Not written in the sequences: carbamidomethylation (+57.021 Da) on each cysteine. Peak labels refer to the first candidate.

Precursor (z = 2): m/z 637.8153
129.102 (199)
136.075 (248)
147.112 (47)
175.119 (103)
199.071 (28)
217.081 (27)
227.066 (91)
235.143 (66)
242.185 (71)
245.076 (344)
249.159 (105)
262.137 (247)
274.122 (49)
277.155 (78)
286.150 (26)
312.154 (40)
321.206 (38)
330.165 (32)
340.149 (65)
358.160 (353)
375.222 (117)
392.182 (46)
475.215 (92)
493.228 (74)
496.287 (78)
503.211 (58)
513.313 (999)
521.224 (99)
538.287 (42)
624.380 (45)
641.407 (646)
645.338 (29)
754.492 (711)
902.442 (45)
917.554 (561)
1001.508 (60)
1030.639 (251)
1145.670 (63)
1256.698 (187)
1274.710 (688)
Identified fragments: 147.112 [y1 +K] | 645.338 [y5] | 902.442 [y7 +QE] | 1001.508 [y8 +V] | 274.122 [b2 +IC] | 129.102 [y1-H2O]
Best candidate: ICVQELQCPK (fairly high)
Modified residues: only the fixed ones | Elemental formula: C53H91N15O17S2 | Calculated monoisotopic mass: 1273.6159 Da | Precursor error: +0.1 ppm | Intensity explained: 6% | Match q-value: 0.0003 | Order not shown by the fragments: I1-C2, Q4-E5, L6-P9

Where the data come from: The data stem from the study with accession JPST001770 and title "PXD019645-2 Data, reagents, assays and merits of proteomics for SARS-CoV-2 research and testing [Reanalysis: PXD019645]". The sample was digested using trypsin. Instrument for these spectra: Orbitrap Fusion Lumos.